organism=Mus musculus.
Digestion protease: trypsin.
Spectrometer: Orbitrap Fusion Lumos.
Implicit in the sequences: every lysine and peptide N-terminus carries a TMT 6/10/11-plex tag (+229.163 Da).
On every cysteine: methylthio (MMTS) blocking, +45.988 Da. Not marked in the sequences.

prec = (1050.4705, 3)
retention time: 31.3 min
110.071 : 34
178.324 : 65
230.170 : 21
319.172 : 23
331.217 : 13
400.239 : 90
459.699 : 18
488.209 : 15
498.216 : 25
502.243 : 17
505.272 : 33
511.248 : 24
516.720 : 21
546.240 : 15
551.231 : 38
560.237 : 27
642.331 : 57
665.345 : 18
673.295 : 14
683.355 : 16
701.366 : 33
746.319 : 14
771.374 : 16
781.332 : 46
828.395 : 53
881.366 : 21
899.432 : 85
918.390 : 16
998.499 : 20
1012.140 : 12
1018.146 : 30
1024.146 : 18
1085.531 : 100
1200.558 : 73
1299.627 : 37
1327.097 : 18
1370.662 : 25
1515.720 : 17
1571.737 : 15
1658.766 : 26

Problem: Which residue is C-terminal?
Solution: The residue is arginine (R).

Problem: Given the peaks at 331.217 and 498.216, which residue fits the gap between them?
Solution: Between the peaks lies a gap of 166.999, matching serine (S) with phosphorylation, for which the residue mass is 166.998.

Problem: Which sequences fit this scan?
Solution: TS[Phospho]PADHGGSVGSESGGSAVDSVAGEHSVSGR
Estimated probability: 95%

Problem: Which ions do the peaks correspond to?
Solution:
y11	1085.531
b2-H3PO4	400.239
y9	899.432
y12	1200.558
y6	642.331
y8	828.395
b5	781.332
b9-H2O++	551.231
y13	1299.627
imm(H)	110.071
y5	505.272
b9++	560.237
y18	1658.766
y14	1370.662
b2	498.216
b9-H3PO4++	511.248
y3	319.172
cleaved tag	230.170
b17-H2O++	881.366
b8++	516.720
y10	998.499
b6++	459.699
b5-H3PO4	683.355
y7	771.374
b6	918.390
y17	1571.737
b7++	488.209
b13++	746.319
b1	331.217

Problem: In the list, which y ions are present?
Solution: y3, y5, y6, y7, y8, y9, y10, y11, y12, y13, y14, y17 and y18.

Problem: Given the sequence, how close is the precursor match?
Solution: By calculation the m/z is 1050.4705, which means an error of 0.0 ppm.